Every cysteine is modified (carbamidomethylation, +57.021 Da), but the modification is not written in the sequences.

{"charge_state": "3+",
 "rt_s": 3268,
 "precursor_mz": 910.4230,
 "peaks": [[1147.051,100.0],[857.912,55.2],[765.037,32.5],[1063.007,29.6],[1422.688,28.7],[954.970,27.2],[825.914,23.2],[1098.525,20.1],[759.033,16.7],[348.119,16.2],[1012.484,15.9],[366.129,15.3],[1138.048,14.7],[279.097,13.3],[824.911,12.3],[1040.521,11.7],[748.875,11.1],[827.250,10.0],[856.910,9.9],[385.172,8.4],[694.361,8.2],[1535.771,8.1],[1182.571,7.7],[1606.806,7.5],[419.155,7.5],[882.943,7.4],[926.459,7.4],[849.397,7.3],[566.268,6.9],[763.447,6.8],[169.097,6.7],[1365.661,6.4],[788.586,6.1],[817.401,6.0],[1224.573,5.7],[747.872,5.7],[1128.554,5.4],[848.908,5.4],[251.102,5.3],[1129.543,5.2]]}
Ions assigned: {"y4": 566.268, "y5": 694.361, "y10": 1365.661, "y11": 1422.688, "y12": 1535.771, "y13": 1606.806, "y15 2+": 882.943, "y16 2+": 926.459, "y17 2+": 954.970, "y18 2+": 1012.484, "y19 2+": 1063.007, "y20 2+": 1098.525, "y21 2+": 1147.051, "y22 2+": 1182.571, "b2": 279.097, "b3": 366.129, "y21-H2O 2+": 1138.048, "b3-H2O": 348.119, "b4-H2O": 419.155, "a2": 251.102, "AP internal": 169.097, "PATD internal": 385.172}
Candidate: YDSAPATDGSGTALGWT[Formyl]VAWKNNYR (prob. 0.80)
Neutral mass: 2728.247 Da

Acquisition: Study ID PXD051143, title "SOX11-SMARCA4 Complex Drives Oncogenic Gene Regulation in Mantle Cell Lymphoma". Biological source: Homo sapiens. Sample conditions: strain: JVM2; material: nuclear protein extract; genotype: BioID2-SOX11 fusion; treatment: doxycycline 0.1 ug/mL and biotin 50 uM; time: 24 h; extract: streptavidin pull-down of biotinylated proteins. Proteolytic enzyme: trypsin. Precursors were fragmented using HCD; instrument: Orbitrap Fusion Lumos.